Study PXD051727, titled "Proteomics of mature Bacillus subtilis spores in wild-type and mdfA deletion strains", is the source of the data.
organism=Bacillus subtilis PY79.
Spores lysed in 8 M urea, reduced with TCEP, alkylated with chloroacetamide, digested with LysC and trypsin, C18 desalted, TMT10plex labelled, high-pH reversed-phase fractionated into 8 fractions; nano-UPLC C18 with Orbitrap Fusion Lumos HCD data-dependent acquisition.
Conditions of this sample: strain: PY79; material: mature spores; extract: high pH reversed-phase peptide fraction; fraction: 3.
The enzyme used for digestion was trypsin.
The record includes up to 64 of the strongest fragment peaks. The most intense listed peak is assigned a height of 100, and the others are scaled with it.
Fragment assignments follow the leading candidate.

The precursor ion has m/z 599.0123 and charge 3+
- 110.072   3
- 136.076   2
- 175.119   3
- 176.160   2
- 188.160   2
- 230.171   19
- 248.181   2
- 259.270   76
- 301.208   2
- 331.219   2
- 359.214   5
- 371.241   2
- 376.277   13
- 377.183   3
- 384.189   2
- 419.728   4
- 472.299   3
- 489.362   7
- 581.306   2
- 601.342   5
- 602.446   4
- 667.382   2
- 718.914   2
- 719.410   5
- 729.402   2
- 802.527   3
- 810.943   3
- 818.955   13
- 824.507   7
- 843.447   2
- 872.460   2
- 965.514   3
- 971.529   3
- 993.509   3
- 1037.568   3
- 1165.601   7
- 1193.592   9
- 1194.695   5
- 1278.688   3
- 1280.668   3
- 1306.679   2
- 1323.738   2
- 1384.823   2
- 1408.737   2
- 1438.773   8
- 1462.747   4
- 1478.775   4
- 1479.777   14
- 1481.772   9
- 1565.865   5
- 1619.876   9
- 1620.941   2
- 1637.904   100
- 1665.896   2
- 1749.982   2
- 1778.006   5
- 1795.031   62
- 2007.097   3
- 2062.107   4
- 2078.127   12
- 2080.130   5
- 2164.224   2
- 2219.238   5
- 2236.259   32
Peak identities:
ion	m/z
y1	376.277
y2	489.362
y3	602.446
y9	1323.738
y10++	718.914
b1	359.214
b2	472.299
a1	331.219
tag ion	230.171
Sequence: [TMT6plex]-EITPFM[Oxidation]NDLIK[TMT6plex] - very likely
Calculated mass: 1794.0003 Da; Precursor mass error: +8.2 ppm; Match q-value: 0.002; Taxon: Bacillus subtilis; Precursor neutral mass: 1794.015 Da